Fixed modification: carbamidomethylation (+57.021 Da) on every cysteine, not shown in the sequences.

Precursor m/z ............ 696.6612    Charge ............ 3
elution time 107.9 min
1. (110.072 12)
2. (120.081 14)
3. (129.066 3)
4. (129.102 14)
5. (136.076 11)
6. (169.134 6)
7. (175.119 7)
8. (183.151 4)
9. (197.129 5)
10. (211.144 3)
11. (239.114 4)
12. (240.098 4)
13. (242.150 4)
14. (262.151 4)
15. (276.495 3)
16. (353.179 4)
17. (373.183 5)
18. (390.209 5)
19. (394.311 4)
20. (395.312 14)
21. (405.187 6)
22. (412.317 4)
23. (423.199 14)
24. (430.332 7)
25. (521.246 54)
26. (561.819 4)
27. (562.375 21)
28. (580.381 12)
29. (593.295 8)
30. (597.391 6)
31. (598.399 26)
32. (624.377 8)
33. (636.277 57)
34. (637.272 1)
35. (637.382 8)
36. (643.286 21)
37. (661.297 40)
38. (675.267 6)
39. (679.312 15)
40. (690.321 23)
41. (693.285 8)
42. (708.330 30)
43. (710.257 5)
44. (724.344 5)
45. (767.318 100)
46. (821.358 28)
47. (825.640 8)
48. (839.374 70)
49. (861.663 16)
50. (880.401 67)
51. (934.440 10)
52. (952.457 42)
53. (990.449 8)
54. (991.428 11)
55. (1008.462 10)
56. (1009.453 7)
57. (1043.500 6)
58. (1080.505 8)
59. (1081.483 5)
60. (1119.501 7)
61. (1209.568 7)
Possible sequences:
  EGVHGLDMLQQLMDMQSR - 0.99
Molecular formula: C85H142N26O29S3
Mass error: +0.9 ppm
Intensity explained: 62%
Bond coverage: 12 of 17
From protein: Cytochrome P450 9e2 (410492, A0A7M7GTV9)
Position in protein: 261-278
Observed mass: 2086.962 Da
Order not shown by the fragments: E1-H4, G5-D7
Peak labels:
110.072: Imm-H
175.119: y1
242.150: int LQ
262.151: y2
373.183: y3-NH3
390.209: y3
405.187: b4-H2O
423.199: b4
521.246: y4
636.277: y5
690.321: b7-H2O
708.330: b7
767.318: y6
821.358: b8-H2O
839.374: b8
880.401: y7
934.440: b9-H2O
952.457: b9
990.449: y8-H2O
991.428: y8-NH3
1008.462: y8
1080.505: b10
1119.501: y9-NH3

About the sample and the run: Biological source: Apis mellifera. Digestion of the proteins employed trypsin. The data come from Q Exactive.